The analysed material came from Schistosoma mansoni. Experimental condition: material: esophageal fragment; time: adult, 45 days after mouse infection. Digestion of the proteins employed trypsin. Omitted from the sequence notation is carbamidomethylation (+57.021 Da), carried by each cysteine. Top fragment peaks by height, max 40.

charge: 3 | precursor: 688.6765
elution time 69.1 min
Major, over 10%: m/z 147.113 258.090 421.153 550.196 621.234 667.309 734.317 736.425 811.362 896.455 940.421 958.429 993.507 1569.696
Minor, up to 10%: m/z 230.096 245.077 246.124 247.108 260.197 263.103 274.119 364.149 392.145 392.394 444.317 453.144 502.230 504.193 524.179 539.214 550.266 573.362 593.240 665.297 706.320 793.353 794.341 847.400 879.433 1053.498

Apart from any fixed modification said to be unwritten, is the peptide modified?
No, none.

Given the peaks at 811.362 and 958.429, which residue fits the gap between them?
The gap is 147.067, which matches phenylalanine (F), residue mass 147.068.

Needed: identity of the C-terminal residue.
Lysine, symbol K.

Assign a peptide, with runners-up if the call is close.
1. QYKFDEFLPCYEAILK, confident, 99%

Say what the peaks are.
147.113 (y1) | 230.096 (internal PC-CO) | 245.077 (internal DE) | 258.090 (internal PC) | 260.197 (y2) | 263.103 (internal FD) | 274.119 (b2-H2O) | 364.149 (internal YEA) | 392.145 (internal FDE) | 421.153 (internal PCY) | 444.317 (y4) | 453.144 (internal CYE) | 524.179 (internal CYEA) | 539.214 (internal FDEF) | 550.196 (internal PCYE) | 550.266 (b4-NH3) | 573.362 (y5) | 621.234 (internal PCYEA) | 665.297 (b5-NH3) | 734.317 (internal PCYEAI) | 736.425 (y6) | 793.353 (b6-H2O) | 794.341 (b6-NH3) | 811.362 (b6) | 879.433 (y7-NH3) | 896.455 (y7) | 940.421 (b7-H2O) | 958.429 (b7) | 993.507 (y8) | 1053.498 (b8-H2O)

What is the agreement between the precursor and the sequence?
The error is +0.1 ppm relative to the theoretical m/z of 688.6764.

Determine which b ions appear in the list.
b6 and b7.

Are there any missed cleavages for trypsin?
The peptide has 1, after K3.